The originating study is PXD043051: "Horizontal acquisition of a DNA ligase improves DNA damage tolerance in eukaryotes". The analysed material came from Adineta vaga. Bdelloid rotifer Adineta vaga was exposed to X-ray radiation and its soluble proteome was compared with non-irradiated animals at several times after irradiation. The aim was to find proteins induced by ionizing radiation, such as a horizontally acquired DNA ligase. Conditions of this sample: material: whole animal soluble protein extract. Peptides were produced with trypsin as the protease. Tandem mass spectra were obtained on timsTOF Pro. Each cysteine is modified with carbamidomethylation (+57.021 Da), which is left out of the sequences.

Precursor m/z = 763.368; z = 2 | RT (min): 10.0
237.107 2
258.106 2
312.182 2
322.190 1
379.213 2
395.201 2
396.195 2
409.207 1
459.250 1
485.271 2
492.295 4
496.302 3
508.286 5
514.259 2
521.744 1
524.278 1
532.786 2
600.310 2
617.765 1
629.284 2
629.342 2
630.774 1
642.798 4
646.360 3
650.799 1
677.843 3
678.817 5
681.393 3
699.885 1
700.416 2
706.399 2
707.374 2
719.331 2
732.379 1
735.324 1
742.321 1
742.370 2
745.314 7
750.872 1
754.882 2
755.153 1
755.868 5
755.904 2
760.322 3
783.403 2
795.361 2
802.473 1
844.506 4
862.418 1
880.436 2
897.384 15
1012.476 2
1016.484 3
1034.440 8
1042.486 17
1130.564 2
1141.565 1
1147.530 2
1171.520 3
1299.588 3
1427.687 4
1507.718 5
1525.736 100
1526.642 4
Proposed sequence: AVAHLHHMDMAHR
Probability: 99%
Runners-up: nothing close
Modifications: none
Molecular formula: C64H100N24O16S2
Monoisotopic mass: 1524.7191 Da
Explained intensity: 53%
Bonds covered: 8 of 12
Observed mass: 1524.721 Da
Stretches of unproven order: A1-A3, M10-A11, H12-R13
Peak annotations:
- y2+, 312.182
- y4+, 514.259
- y5+, 629.284
- y6+, 760.322
- y7+, 897.384
- y8+, 1034.440
- y9+, 1147.530
- y10++, 642.798
- b4+, 379.213
- b5+, 492.295
- b6+, 629.342
- b9+, 1012.476
- y6-H2O+, 742.321
- y12-NH3++, 719.331
- precursor+, 1525.736
Likely interfering peptide: VKQEPVTDNDEPR (2+), giving b4+ 485.271, b6+ 681.393, y6+ 745.314, y9+ 1042.486, y10+ 1171.520, y11+ 1299.588, y12+ 1427.687